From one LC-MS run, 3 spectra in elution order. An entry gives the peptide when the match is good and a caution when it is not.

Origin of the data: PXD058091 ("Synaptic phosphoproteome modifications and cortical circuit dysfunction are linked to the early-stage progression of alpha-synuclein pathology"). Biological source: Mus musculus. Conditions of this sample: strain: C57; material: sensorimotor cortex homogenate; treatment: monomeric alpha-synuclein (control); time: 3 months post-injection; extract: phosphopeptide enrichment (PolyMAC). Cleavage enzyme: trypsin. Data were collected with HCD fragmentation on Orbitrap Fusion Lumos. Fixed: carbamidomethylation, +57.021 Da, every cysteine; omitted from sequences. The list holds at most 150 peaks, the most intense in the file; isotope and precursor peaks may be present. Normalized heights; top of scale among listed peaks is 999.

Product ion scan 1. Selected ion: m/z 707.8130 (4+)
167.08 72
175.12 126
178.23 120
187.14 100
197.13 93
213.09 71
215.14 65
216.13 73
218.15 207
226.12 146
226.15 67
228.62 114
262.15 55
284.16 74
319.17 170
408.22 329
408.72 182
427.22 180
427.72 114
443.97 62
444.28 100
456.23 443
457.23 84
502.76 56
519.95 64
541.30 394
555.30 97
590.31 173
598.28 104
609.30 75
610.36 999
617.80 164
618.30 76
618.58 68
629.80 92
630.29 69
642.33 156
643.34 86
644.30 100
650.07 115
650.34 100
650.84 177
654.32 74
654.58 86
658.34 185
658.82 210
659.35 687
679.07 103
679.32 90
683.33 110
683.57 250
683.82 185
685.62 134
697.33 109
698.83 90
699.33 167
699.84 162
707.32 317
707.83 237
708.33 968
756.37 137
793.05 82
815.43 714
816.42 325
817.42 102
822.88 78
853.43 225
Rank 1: LTSASKDSLSTHTS[Phospho]PSQS[Phospho]PNSVHGSR, probability 25% / LTSASKDSLSTHTS[Phospho]PS[Phospho]QSPNSVHGSR, probability 10% / LTSASKDSLS[Phospho]THTSPSQS[Phospho]PNSVHGSR, probability 5% / LTSASKDS[Phospho]LSTHTSPSQS[Phospho]PNSVHGSR, probability 5%
What each peak is (best match): 175.12 y1, 319.17 y3, 456.23 y4, 228.62 y4^2, 555.30 y5, 642.33 y6, 756.37 y7, 853.43 y8, 427.22 y8^2, 215.14 b2, 617.80 y12-H3PO4^2, 197.13 b2-H2O, 284.16 b3-H2O, 187.14 a2, 427.72 y8^2 isotope, 457.23 y4 isotope, 618.30 y12-H3PO4^2 isotope

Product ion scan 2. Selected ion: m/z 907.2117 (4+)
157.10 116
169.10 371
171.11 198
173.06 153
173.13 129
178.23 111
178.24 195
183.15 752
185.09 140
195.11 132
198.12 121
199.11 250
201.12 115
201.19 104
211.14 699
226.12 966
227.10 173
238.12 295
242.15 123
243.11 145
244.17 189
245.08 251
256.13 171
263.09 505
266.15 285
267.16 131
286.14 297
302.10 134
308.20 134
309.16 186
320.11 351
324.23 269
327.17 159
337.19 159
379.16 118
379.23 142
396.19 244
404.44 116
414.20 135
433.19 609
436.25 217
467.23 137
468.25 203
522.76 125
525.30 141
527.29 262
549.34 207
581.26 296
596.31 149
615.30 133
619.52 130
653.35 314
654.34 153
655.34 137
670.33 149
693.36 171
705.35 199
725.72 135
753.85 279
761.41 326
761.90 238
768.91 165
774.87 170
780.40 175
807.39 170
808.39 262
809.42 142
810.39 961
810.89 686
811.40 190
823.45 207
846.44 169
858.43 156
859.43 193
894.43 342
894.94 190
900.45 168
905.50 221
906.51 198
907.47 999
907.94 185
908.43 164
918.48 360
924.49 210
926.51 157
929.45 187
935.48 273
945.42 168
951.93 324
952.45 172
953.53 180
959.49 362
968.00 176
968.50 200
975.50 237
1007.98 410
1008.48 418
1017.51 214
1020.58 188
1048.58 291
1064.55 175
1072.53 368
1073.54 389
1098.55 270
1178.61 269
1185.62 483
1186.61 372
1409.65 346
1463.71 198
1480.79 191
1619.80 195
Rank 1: LPPAPCIRPGGS[Phospho]PPAAPASASLPQPILSNQGILGDE, probability 90%
What each peak is: 263.09 y2, 320.11 y3, 433.19 y4, 1480.79 y14, 211.14 b2, 308.20 b3, 379.23 b4, 905.50 b8, 774.87 b15^2, 1619.80 b16, 810.39 b16^2, 894.43 b18^2, 1073.54 b22^2, 245.08 y2-H2O, 302.10 y3-H2O, 1463.71 y14-NH3, 1185.62 b12-H3PO4, 761.41 b16-H3PO4^2, 929.45 b19-NH3^2, 924.49 b20-H3PO4^2, 968.00 b21-H3PO4^2, 1007.98 b21-H2O^2, 183.15 a2, 238.12 internal-PAS-H2O, 256.13 internal-PAS, 266.15 internal-PPA, 286.14 internal-LGD, 324.23 internal-PIL, 327.17 internal-APAS, 337.19 internal-PPAA, 436.25 internal-LPQP, 525.30 internal-PILSN, 527.29 internal-PASASL, 549.34 internal-PQPIL, 761.90 b16-H3PO4^2 isotope, 810.89 b16^2 isotope, 811.40 b16^2 2nd isotope, 906.51 b8 isotope, 968.50 b21-H3PO4^2 isotope, 1008.48 b21-H2O^2 isotope

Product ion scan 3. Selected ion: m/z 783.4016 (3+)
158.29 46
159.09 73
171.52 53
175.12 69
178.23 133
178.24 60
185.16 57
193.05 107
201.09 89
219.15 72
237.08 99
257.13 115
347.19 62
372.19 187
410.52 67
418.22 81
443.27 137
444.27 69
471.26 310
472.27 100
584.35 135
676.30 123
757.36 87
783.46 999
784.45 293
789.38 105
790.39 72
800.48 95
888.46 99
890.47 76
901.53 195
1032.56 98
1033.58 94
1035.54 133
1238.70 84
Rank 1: GAQVVACLSVNDVFVIEEWGR, probability 90%
What each peak is: 175.12 y1, 418.22 y3, 676.30 y5, 789.38 y6, 888.46 y7, 1035.54 y8, 257.13 b3, 159.09 imm. W, 790.39 y6 isotope